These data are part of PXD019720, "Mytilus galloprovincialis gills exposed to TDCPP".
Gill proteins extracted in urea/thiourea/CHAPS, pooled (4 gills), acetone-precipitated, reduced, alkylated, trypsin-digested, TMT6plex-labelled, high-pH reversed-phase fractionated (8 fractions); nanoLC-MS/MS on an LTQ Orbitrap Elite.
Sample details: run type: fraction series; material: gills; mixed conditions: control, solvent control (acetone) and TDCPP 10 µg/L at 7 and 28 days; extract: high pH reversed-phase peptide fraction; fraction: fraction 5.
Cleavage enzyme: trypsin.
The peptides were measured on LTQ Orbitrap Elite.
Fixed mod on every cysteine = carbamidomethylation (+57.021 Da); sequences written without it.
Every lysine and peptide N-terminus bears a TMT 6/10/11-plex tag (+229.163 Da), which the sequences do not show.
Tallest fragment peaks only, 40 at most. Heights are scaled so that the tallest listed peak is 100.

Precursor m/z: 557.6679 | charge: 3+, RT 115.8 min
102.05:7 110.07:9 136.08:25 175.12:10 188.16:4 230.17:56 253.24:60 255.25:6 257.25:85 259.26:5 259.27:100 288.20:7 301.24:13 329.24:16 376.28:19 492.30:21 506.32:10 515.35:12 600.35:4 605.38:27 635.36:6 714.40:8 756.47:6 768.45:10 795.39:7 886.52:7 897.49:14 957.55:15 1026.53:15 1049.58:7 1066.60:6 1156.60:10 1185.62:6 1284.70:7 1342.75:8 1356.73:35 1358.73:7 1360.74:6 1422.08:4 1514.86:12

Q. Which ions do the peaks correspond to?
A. 230.17 whole tag | 605.38 b3 | 136.08 imm. Y | 492.30 b2 | 376.28 y1 | 329.24 b1 | 1026.53 b6 | 897.49 b5 | 301.24 a1 | 515.35 y2-NH3 | 768.45 b4 | 1342.75 y8 | 1049.58 y6-NH3 | 886.52 y5-NH3 | 102.05 imm. E | 1066.60 y6

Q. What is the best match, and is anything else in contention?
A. VYIYEEIRK
P(correct): 0.99